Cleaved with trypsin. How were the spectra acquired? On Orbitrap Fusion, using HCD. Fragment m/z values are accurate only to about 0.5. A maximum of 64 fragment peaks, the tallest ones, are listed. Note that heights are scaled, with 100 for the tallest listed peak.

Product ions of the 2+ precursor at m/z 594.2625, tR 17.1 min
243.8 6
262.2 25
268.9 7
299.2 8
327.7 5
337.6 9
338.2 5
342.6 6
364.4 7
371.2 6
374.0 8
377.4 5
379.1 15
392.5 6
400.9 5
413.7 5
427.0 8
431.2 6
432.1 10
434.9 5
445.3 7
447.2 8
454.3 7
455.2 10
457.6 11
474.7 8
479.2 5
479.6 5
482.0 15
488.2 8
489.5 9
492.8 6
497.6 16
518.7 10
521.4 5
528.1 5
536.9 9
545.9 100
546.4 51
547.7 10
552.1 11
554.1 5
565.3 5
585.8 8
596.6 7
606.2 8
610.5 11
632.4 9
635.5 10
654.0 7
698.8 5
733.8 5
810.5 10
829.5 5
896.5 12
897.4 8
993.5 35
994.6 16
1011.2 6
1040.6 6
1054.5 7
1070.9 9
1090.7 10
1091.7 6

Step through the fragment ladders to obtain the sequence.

A precursor at m/z 594.2625 with charge 2+ means a neutral mass of 1186.510 Da.

y ions, from the C-terminus, starting at water plus a proton (19.018):
y2 262.2: +243.2 = a gap consistent with D + K/Q, or E + N, or G + W, or R + S
y3 377.4: +115.2 = D
y 635.5: +258.1 = tentatively E + E
y 896.5: +261.0 = a gap consistent with F + N, or M(+15.99) + N
y 993.5: +97.0 = P
y 1090.7: +97.2 = P
The gap from the last y ion to the whole peptide (MH+) is 96.8, which corresponds to P

b series | from N-terminus | start H+ (1.007):
b 379.1: +378.1 = a gap, left open
b 610.5: +231.4 = a gap consistent with C + K/Q

Between the cleavages of b 379.1 and y 896.5, by the precursor mass: 87.1 = S
Between the cleavages of b 379.1 and y 635.5, by the precursor mass: 173.9 = a gap consistent with A + C, or S + S
Between the cleavages of b 610.5 and y 635.5, by the precursor mass: 57.5 = G
Between the cleavages of b 610.5 and y 377.4, by the precursor mass: 200.6 = a gap consistent with N + S

Result: PPPS[173.9]G[200.6]D[243.2], incomplete where a mass is shown.

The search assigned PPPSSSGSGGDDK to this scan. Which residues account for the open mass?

173.9 Da is SS, whose residues add up to 174.064.
200.6 Da is SGG, whose residues add up to 201.075.
243.2 Da is DK, whose residues add up to 243.122.
The peptide's calculated mass is 1186.510 Da.

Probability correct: 99%
Interpreted peaks: 262.2 y_2 | 377.4 y_3 | 379.1 b_4 | 497.6 y_11^2+ | 545.9 y_12^2+ | 610.5 b_7 | 635.5 y_7 | 896.5 y_10 | 897.4 y_10 13C | 993.5 y_11 | 994.6 y_11 13C | 1090.7 y_12 | 1091.7 y_12 13C